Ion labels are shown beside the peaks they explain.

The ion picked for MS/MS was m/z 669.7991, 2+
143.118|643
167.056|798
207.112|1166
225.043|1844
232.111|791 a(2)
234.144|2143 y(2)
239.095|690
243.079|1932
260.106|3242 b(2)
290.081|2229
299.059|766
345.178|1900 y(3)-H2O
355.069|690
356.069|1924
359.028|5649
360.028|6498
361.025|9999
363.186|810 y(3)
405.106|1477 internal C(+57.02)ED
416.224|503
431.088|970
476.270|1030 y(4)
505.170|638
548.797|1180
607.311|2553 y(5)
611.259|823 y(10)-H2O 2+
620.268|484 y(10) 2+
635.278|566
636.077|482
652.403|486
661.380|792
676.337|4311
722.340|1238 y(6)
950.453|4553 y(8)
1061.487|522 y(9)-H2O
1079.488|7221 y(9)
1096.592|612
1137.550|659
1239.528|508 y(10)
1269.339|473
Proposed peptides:
1) VC(+57.02)EDLN(+0.98)MLESK (confidence 99%)
Mods: carbamidomethylation on C2 and deamidation on N6 | Elemental formula: C54H91N13O22S2 | Monoisotopic mass: 1337.5843 Da | Precursor error: -0.5 ppm | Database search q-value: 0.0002 | Taxon: Caenorhabditis elegans | Residues whose order the peaks leave open: D4-L5, S10-K11

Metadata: Derived from Caenorhabditis elegans. Experimental condition: material: whole worm lysate, RNA bait pulldown; time: gravid adult; medium: NGM plates with E. coli HB101. The proteins underwent trypsin digestion. The measurements were made on Q Exactive. These are deconvoluted peaks, so an ion of higher charge, the precursor included, can appear at its 1+ m/z.